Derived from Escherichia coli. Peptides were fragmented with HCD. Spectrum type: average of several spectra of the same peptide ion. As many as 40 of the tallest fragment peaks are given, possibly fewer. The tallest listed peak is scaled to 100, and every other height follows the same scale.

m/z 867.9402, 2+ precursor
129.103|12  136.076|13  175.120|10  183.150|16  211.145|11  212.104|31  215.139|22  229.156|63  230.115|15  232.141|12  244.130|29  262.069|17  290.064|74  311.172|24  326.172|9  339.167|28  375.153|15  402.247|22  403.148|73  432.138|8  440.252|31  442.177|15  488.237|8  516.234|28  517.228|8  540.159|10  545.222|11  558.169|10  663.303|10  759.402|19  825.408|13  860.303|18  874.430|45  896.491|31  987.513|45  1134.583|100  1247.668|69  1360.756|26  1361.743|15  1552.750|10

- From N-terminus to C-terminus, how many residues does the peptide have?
  16 residues long.

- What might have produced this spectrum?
  1. AAPC(+31.99)IIFIDEIDAVGR | 99%

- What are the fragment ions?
  y10 1134.583
y11 1247.668
y9 987.513
y8 874.430
y12 1360.756
y4 402.247
y7 759.402
y12 iso1 1361.743
y2 232.141
y1 175.120

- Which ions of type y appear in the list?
  y1, y2, y4, y7, y8, y9, y10, y11 and y12.

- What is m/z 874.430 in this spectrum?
  The peak at m/z 874.430 is y8: the last 8 residues (DEIDAVGR), charge 1+.